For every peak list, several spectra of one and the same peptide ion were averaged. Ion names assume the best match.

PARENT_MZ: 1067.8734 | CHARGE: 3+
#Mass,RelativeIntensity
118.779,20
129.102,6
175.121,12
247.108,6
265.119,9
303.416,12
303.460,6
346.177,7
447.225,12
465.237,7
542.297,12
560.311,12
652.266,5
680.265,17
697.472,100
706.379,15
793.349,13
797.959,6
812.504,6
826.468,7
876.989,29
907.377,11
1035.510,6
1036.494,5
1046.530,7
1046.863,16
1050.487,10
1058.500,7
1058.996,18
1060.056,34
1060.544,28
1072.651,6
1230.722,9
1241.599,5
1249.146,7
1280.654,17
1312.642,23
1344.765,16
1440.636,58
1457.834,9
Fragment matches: 706.379: y6 | 1241.599: y11 | 265.119: b2 | 465.237: b4 | 129.102: y1-H2O | 1035.510: y9-CH4SO | 247.108: b2-H2O | 346.177: b3-H2O | 447.225: b4-H2O | 560.311: b5-H2O | 1046.530: precursor-CH4SO³⁺ | 1046.863: precursor-CH4SO³⁺ isotope
Candidates:
- YTVTLPDGTKVEELNKATAAM(+15.99)M(+15.99)VPFDSIK | tentative, 60%
- anything else | tentative, 40%

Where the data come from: The origin of the sample is Escherichia coli. The fragmentation method was HCD.